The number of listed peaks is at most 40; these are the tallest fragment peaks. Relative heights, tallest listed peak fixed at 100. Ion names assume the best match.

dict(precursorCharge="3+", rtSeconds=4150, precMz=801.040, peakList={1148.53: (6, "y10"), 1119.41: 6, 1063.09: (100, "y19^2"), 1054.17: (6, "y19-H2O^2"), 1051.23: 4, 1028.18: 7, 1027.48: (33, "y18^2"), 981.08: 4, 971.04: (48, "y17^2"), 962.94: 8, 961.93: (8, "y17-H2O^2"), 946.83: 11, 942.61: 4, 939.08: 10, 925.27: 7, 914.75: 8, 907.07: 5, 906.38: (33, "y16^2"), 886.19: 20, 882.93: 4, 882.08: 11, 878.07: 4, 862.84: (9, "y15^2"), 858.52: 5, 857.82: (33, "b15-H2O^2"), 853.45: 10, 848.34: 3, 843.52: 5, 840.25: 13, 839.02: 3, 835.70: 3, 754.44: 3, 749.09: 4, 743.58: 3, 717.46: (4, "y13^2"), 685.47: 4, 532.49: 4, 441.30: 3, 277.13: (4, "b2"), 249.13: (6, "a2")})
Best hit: YLALESMC(cam)TLAS(fo)SEFSHEAVK
Reliability: 15%
Runners-up: YLALESMC(cam)TLASS(fo)EFSHEAVK (confidence 15%); YLALESMC(cam)TLASSEFS(fo)HEAVK (confidence 10%)
Observed mass: 2400.098 Da

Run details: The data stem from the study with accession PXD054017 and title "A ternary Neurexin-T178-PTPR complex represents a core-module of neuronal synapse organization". Species in the dataset: Mus musculus and Rattus norvegicus. The sample: material: brain membrane fraction; genotype: NRX3 knockout; treatment: affinity purification with anti-NRX3; method: Orbitrap Elite, CID top10. Cleavage enzyme: trypsin. For these spectra the fragmentation method was CID. Fragment m/z values are accurate only to about 0.5.